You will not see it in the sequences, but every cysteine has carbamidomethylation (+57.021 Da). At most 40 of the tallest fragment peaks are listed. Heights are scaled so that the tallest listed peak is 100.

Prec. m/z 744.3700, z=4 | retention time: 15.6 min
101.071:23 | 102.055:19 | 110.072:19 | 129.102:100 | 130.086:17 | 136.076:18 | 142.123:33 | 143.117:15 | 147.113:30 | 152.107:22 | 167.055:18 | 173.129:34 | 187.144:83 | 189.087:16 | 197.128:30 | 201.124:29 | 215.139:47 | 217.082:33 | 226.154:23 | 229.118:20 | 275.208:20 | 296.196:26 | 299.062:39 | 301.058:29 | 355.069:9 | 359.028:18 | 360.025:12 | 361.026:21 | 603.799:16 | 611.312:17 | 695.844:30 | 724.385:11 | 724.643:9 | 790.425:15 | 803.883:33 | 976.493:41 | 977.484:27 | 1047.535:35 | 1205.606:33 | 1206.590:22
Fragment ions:
y1	147.113
y2	275.208
y6	790.425
y8	976.493
y9	1047.535
y11	1205.606
y13++	695.844
y15++	803.883
b2	215.139
y1-H2O	129.102
y1-NH3	130.086
b2-H2O	197.128
b3-H2O	296.196
a2	187.144
internal-TV-CO	173.129
internal-SE-CO	189.087
internal-TV	201.124
internal-SE	217.082
internal-PK	226.154
internal-VE	229.118
internal-PKQEAG	611.312
immonium Q	101.071
immonium E	102.055
Top candidate: LTVENSPKQEAGISEGQGTAGEEEEKKK at M+1
Est. probability: 65%
Runners-up: LTVEN(deam)SPKQEAGISEGQGTAGEEEEKKK, 15%; LTVENSPKQ(deam)EAGISEGQGTAGEEEEKKK, 10%
Species: Homo sapiens

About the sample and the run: The sample material stems from Homo sapiens. Enzymatic digestion was performed using trypsin. Peptides were fragmented with HCD.